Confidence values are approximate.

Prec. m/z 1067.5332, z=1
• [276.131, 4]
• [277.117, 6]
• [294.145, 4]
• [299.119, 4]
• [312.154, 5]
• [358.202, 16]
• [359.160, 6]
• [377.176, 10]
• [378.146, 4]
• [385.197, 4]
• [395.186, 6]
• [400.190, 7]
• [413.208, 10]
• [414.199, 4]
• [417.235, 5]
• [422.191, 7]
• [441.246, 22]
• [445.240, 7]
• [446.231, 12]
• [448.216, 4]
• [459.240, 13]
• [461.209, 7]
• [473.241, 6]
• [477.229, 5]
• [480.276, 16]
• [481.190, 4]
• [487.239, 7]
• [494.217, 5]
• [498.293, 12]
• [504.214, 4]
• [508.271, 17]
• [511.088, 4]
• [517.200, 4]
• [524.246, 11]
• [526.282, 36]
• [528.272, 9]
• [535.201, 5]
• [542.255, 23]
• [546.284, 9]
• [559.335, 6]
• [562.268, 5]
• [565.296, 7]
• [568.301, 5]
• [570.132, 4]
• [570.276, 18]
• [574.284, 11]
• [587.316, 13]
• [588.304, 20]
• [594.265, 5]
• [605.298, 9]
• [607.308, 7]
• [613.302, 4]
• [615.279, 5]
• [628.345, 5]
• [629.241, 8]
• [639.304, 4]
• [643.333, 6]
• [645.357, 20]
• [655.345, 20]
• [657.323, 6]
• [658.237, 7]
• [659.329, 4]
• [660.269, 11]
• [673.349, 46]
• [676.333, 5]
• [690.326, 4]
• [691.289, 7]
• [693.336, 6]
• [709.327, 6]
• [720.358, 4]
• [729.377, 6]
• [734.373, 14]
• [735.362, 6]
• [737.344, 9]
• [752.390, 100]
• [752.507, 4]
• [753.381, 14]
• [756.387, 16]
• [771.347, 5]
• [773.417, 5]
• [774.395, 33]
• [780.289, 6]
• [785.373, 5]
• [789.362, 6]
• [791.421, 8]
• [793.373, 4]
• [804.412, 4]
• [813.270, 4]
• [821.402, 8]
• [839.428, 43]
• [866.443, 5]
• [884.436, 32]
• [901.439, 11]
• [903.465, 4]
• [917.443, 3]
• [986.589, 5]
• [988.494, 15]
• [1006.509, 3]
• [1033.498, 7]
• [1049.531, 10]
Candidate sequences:
1) EVSPIFTQF | confident
Elemental formula: C51H74N10O15; Monoisotopic mass: 1066.5335 Da; Precursor mass error: -7.1 ppm; Share of listed intensity explained: 50%; Cleavages seen: 6 of 8; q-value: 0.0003; From protein: Phosphatidylinositol-3,5-bisphosphate 3-phosphatase MTMR8 (MTMR8, Q96EF0); Species: Homo sapiens; Neutral mass: 1066.526 Da; Stretches of unproven order: E1-V2, Q8-F9
Ion assignments: 294.145 (y(2)), 395.186 (y(3)), 542.255 (y(4)), 655.345 (y(5)), 752.390 (y(6)), 839.428 (y(7)), 413.208 (b(4)), 526.282 (b(5)), 673.349 (b(6)), 774.395 (b(7)), 276.131 (y(2)-18), 377.176 (y(3)-18), 524.246 (y(4)-18), 734.373 (y(6)-18), 735.362 (y(6)-17), 821.402 (y(7)-18), 508.271 (b(5)-18), 756.387 (b(7)-18), 884.436 (b(8)-18), 498.293 (a(5)), 645.357 (a(6)), 1049.531 (prec-18), 445.240 (SPIF internal), 587.316 (PIFTQ internal), 753.381 (y(6) iso1)

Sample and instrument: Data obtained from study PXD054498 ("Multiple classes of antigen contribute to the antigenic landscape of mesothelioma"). Species of origin: Homo sapiens. Recorded for this sample: material: pleural effusion cells; clinical group: epithelioid malignant pleural mesothelioma; extract: HLA class I peptides (W6/32 immunoprecipitation). The experiment did not involve protease digestion of the sample. Measurements were performed with Bruker Daltonics timsTOF series as the instrument.